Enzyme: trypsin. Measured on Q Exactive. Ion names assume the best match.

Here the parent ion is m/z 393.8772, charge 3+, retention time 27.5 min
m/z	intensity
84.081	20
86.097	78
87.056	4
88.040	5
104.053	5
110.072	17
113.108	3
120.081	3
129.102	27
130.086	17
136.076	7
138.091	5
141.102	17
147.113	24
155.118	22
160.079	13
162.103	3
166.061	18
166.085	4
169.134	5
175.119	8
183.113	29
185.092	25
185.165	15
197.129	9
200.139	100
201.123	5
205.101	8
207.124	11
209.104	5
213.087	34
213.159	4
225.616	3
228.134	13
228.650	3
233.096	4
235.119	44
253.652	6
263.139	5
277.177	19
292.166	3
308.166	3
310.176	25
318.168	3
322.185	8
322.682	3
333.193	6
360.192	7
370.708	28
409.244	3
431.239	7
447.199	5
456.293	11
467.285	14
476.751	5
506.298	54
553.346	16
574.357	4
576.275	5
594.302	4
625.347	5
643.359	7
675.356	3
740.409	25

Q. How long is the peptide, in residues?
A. 10 residues long.

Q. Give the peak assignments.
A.
* 147.113 = y1 +K
* 310.176 = y2 +Y
* 409.244 = y3 +V
* 506.298 = y4 +P
* 253.652 = y4++
* 643.359 = y5 +H
* 322.185 = y5++
* 740.409 = y6 +P
* 370.708 = y6++
* 476.751 = y8++ +PD
* 318.168 = y8+++
* 228.134 = b2 +NL
* 129.102 = y1-H2O
* 130.086 = y1-NH3
* 292.166 = y2-H2O
* 87.056 = a1
* 200.139 = a2
* 169.134 = int PV-CO
* 185.092 = int PD-CO
* 197.129 = int PV
* 207.124 = int PH-CO
* 213.087 = int PD
* 235.119 = int PH
* 263.139 = int VY
* 360.192 = int PVY
* 431.239 = int PHPV
* 447.199 = int PDPH
* 594.302 = int PHPVY
* 84.081 = K-NH3 immonium
* 86.097 = L/I immonium
* 88.040 = D immonium
* 110.072 = H immonium
* 136.076 = Y immonium

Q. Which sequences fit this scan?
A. NLPDPHPVYK
Chance of being right: 0.99